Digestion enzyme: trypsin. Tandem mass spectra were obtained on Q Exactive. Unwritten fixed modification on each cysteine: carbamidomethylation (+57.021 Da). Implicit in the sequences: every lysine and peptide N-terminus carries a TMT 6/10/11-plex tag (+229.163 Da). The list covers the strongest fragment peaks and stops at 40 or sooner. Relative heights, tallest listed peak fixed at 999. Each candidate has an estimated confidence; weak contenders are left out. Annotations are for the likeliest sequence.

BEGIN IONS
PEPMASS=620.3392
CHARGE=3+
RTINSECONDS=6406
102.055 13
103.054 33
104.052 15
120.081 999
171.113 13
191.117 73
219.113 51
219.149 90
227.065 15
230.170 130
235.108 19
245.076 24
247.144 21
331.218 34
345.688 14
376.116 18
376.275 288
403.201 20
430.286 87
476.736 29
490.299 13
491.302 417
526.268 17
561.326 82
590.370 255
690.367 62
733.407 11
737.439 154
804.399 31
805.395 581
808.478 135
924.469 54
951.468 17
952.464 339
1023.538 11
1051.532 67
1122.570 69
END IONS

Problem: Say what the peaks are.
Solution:
  376.275 y1
  491.302 y2
  590.370 y3
  737.439 y4
  808.478 y5
  331.218 b1
  430.286 b2
  561.326 b3
  690.367 b4
  805.395 b5
  952.464 b6
  1051.532 b7
  1122.570 b8
  924.469 a6
  1023.538 a7
  171.113 VA internal
  191.117 AF-CO internal
  219.113 AF internal
  219.149 FV-CO internal
  227.065 EN(deam)-H2O internal
  245.076 EN(deam) internal
  247.144 FV internal
  376.116 MEN(deam) internal
  102.055 imm(E)
  104.052 imm(M)
  120.081 imm(F)
  230.170 intact tag

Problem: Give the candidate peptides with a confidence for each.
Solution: TVMEN(deam)FVAFVDK (0.99)

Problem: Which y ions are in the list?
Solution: y1, y2, y3, y4 and y5.